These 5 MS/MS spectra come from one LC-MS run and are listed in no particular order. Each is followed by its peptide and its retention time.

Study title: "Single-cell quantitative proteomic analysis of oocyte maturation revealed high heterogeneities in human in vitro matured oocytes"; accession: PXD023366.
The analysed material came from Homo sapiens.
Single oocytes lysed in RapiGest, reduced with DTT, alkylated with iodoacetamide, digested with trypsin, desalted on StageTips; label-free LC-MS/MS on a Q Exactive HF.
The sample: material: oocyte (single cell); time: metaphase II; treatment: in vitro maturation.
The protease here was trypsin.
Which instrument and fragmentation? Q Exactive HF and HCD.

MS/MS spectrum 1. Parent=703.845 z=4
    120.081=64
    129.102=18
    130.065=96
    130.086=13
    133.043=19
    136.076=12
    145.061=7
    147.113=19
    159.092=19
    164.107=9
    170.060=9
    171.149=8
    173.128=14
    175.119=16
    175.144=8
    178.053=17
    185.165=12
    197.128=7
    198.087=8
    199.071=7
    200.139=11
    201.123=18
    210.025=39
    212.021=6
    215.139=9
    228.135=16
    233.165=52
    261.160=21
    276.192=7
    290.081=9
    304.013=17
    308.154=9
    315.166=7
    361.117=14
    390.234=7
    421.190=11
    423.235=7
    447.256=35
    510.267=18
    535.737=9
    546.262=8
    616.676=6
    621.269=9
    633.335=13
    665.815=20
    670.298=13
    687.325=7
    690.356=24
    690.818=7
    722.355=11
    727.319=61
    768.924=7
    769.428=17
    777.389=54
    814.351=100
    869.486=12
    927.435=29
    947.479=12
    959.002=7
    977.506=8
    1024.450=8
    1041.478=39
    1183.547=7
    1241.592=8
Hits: {"FLC(cam)EALGRPDGNLQSLNLSGC(cam)SFTR": "high"}
Marked peaks:
    120.081=64 F immonium
    129.102=18 ?
    130.065=96 ?
    130.086=13 ?
    133.043=19 C(cam) immonium
    136.076=12 ?
    145.061=7 internal-SG
    147.113=19 ?
    159.092=19 ?
    164.107=9 ?
    170.060=9 ?
    171.149=8 ?
    173.128=14 internal-SL-28
    175.119=16 y(1)
    175.144=8 ?
    178.053=17 ?
    185.165=12 ?
    197.128=7 ?
    198.087=8 ?
    199.071=7 ?
    200.139=11 internal-NL-28
    201.123=18 internal-SL
    210.025=39 ?
    212.021=6 ?
    215.139=9 ?
    228.135=16 internal-NL
    233.165=52 a(2)
    261.160=21 b(2)
    276.192=7 ?
    290.081=9 internal-C(cam)E
    304.013=17 ?
    308.154=9 ?
    315.166=7 internal-SLN
    361.117=14 internal-C(cam)EA
    390.234=7 ?
    421.190=11 b(3)
    423.235=7 y(3)
    447.256=35 ?
    510.267=18 y(4)
    535.737=9 ?
    546.262=8 ?
    616.676=6 ?
    621.269=9 b(5)
    633.335=13 ?
    665.815=20 b(12)^2
    670.298=13 y(5)
    687.325=7 ?
    690.356=24 ?
    690.818=7 ?
    722.355=11 b(13)^2
    727.319=61 y(6)
    768.924=7 ?
    769.428=17 ?
    777.389=54 ?
    814.351=100 y(7)
    869.486=12 ?
    927.435=29 y(8)
    947.479=12 b(8)
    959.002=7 ?
    977.506=8 ?
    1024.450=8 y(9)-17
    1041.478=39 y(9)
    1183.547=7 ?
    1241.592=8 y(11)
Retention time: 60.8 min

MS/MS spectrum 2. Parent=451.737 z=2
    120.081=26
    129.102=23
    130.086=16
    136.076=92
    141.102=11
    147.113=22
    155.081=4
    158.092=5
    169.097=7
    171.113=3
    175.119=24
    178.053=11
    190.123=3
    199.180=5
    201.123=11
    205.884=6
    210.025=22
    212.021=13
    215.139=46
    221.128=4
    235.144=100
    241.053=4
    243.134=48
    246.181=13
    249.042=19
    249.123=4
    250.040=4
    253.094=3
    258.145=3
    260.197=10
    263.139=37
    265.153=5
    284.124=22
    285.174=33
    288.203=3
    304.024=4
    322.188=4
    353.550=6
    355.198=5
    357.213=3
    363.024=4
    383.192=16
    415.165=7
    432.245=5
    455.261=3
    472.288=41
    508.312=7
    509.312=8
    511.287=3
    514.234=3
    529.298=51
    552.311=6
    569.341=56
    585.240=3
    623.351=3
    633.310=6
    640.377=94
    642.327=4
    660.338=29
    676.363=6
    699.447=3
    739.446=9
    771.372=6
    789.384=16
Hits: {"IEMPGEVK": "high"}
Marked peaks:
    120.081=26 ?
    129.102=23 y(1)-18
    130.086=16 y(1)-17
    136.076=92 ?
    141.102=11 ?
    147.113=22 y(1)
    155.081=4 ?
    158.092=5 ?
    169.097=7 ?
    171.113=3 ?
    175.119=24 ?
    178.053=11 ?
    190.123=3 ?
    199.180=5 ?
    201.123=11 ?
    205.884=6 ?
    210.025=22 ?
    212.021=13 ?
    215.139=46 a(2)
    221.128=4 ?
    235.144=100 ?
    241.053=4 ?
    243.134=48 b(2)
    246.181=13 y(2)
    249.042=19 ?
    249.123=4 ?
    250.040=4 ?
    253.094=3 ?
    258.145=3 ?
    260.197=10 ?
    263.139=37 ?
    265.153=5 y(5)^2
    284.124=22 internal-PGE
    285.174=33 ?
    288.203=3 ?
    304.024=4 ?
    322.188=4 ?
    353.550=6 ?
    355.198=5 ?
    357.213=3 y(3)-18
    363.024=4 ?
    383.192=16 internal-PGEV
    415.165=7 internal-EMPG
    432.245=5 y(4)
    455.261=3 ?
    472.288=41 ?
    508.312=7 ?
    509.312=8 ?
    511.287=3 y(5)-18
    514.234=3 ?
    529.298=51 y(5)
    552.311=6 ?
    569.341=56 ?
    585.240=3 ?
    623.351=3 ?
    633.310=6 ?
    640.377=94 ?
    642.327=4 y(6)-18
    660.338=29 y(6)
    676.363=6 ?
    699.447=3 ?
    739.446=9 ?
    771.372=6 y(7)-18
    789.384=16 y(7)
Probable co-eluting peptide: YVAPPSLR/2 at m/z 451.76, with y(1) 175.119, b(2) 263.139, y(2) 288.203, y(4) 472.288, y(5) 569.341, y(6) 640.377, y(7) 739.446
Retention time: 17.3 min

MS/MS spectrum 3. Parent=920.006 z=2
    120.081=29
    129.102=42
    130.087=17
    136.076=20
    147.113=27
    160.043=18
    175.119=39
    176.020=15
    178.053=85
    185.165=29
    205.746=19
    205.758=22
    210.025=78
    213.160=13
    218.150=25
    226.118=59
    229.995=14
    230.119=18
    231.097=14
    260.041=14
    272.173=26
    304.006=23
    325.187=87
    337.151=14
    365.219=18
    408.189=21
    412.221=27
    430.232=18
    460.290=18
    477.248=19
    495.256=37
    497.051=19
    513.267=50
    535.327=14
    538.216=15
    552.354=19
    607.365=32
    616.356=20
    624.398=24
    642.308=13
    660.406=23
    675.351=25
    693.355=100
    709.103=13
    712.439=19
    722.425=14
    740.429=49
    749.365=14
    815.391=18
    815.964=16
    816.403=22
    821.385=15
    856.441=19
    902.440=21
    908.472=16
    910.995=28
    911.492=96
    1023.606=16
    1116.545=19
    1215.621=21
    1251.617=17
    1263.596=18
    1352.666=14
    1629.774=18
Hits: {"(pyro)-QPGAASLHAASAAVPVRPR": "high"}
Marked peaks:
    120.081=29 ?
    129.102=42 ?
    130.087=17 ?
    136.076=20 ?
    147.113=27 ?
    160.043=18 ?
    175.119=39 y(1)
    176.020=15 ?
    178.053=85 ?
    185.165=29 ?
    205.746=19 ?
    205.758=22 ?
    210.025=78 ?
    213.160=13 ?
    218.150=25 ?
    226.118=59 internal-PGA
    229.995=14 ?
    230.119=18 ?
    231.097=14 ?
    260.041=14 ?
    272.173=26 y(2)
    304.006=23 ?
    325.187=87 ?
    337.151=14 b(4)
    365.219=18 ?
    408.189=21 b(5)
    412.221=27 ?
    430.232=18 ?
    460.290=18 ?
    477.248=19 ?
    495.256=37 ?
    497.051=19 ?
    513.267=50 ?
    535.327=14 ?
    538.216=15 ?
    552.354=19 ?
    607.365=32 y(5)-17
    616.356=20 y(12)^2
    624.398=24 y(5)
    642.308=13 ?
    660.406=23 ?
    675.351=25 ?
    693.355=100 ?
    709.103=13 ?
    712.439=19 ?
    722.425=14 ?
    740.429=49 ?
    749.365=14 ?
    815.391=18 ?
    815.964=16 y(17)^2
    816.403=22 b(9)
    821.385=15 ?
    856.441=19 ?
    902.440=21 ?
    908.472=16 ?
    910.995=28 prec-18^2
    911.492=96 prec-17^2
    1023.606=16 y(10)
    1116.545=19 b(13)
    1215.621=21 b(14)
    1251.617=17 ?
    1263.596=18 ?
    1352.666=14 ?
    1629.774=18 ?
Retention time: 30.4 min

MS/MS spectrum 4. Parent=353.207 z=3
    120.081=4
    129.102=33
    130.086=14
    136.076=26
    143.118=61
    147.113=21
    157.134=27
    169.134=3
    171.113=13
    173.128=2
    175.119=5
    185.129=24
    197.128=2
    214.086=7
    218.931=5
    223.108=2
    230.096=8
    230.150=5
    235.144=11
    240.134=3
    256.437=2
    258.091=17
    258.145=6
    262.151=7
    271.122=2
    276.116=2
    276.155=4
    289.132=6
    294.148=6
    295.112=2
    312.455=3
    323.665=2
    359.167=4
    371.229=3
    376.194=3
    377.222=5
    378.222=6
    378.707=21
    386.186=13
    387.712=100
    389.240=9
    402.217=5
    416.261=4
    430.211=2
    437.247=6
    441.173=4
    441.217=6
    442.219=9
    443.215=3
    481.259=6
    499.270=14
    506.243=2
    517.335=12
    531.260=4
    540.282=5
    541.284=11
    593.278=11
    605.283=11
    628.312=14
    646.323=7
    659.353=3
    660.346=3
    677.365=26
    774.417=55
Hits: {"LAVPC(cam)KLEK": "high"}
Marked peaks:
    120.081=4 ?
    129.102=33 y(1)-18
    130.086=14 y(1)-17
    136.076=26 ?
    143.118=61 internal-AV-28
    147.113=21 y(1)
    157.134=27 a(2)
    169.134=3 internal-VP-28
    171.113=13 internal-AV
    173.128=2 ?
    175.119=5 ?
    185.129=24 b(2)
    197.128=2 internal-VP
    214.086=7 ?
    218.931=5 ?
    223.108=2 ?
    230.096=8 internal-PC(cam)-28
    230.150=5 ?
    235.144=11 ?
    240.134=3 ?
    256.437=2 ?
    258.091=17 internal-PC(cam)
    258.145=6 y(2)-18
    262.151=7 ?
    271.122=2 ?
    276.116=2 ?
    276.155=4 y(2)
    289.132=6 internal-C(cam)K
    294.148=6 ?
    295.112=2 ?
    312.455=3 ?
    323.665=2 ?
    359.167=4 ?
    371.229=3 y(3)-18
    376.194=3 ?
    377.222=5 ?
    378.222=6 ?
    378.707=21 y(6)-18^2
    386.186=13 internal-PC(cam)K
    387.712=100 y(6)^2
    389.240=9 y(3)
    402.217=5 internal-C(cam)KL
    416.261=4 ?
    430.211=2 ?
    437.247=6 y(7)^2
    441.173=4 ?
    441.217=6 ?
    442.219=9 ?
    443.215=3 ?
    481.259=6 ?
    499.270=14 internal-PC(cam)KL
    506.243=2 ?
    517.335=12 y(4)
    531.260=4 internal-C(cam)KLE
    540.282=5 ?
    541.284=11 b(5)
    593.278=11 ?
    605.283=11 ?
    628.312=14 internal-PC(cam)KLE
    646.323=7 ?
    659.353=3 y(5)-18
    660.346=3 ?
    677.365=26 y(5)
    774.417=55 y(6)
Retention time: 11.6 min

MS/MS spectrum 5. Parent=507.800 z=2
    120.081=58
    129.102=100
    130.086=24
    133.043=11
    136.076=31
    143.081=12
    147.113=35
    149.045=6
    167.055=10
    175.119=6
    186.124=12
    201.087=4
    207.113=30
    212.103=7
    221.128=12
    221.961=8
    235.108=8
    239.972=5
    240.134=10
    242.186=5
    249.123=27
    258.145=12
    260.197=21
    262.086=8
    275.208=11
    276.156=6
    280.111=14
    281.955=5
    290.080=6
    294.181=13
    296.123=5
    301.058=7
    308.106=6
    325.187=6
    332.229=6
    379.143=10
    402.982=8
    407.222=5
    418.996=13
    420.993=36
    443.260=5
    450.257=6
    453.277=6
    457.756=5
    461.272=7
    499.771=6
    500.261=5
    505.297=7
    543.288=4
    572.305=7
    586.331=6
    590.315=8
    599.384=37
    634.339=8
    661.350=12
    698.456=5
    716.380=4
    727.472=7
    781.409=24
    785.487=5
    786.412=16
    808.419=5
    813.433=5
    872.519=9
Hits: {"AASSVPNLKK": "high"}
Marked peaks:
    120.081=58 ?
    129.102=100 y(1)-18
    130.086=24 y(1)-17
    133.043=11 ?
    136.076=31 ?
    143.081=12 b(2)
    147.113=35 y(1)
    149.045=6 ?
    167.055=10 ?
    175.119=6 ?
    186.124=12 ?
    201.087=4 ?
    207.113=30 ?
    212.103=7 b(3)-18
    221.128=12 ?
    221.961=8 ?
    235.108=8 ?
    239.972=5 ?
    240.134=10 ?
    242.186=5 ?
    249.123=27 ?
    258.145=12 ?
    260.197=21 ?
    262.086=8 ?
    275.208=11 y(2)
    276.156=6 ?
    280.111=14 ?
    281.955=5 ?
    290.080=6 ?
    294.181=13 ?
    296.123=5 ?
    301.058=7 ?
    308.106=6 ?
    325.187=6 ?
    332.229=6 ?
    379.143=10 ?
    402.982=8 ?
    407.222=5 ?
    418.996=13 ?
    420.993=36 ?
    443.260=5 ?
    450.257=6 ?
    453.277=6 ?
    457.756=5 ?
    461.272=7 ?
    499.771=6 ?
    500.261=5 ?
    505.297=7 ?
    543.288=4 ?
    572.305=7 ?
    586.331=6 ?
    590.315=8 ?
    599.384=37 y(5)
    634.339=8 ?
    661.350=12 ?
    698.456=5 y(6)
    716.380=4 ?
    727.472=7 ?
    781.409=24 ?
    785.487=5 y(7)
    786.412=16 ?
    808.419=5 ?
    813.433=5 ?
    872.519=9 y(8)
Retention time: 8.4 min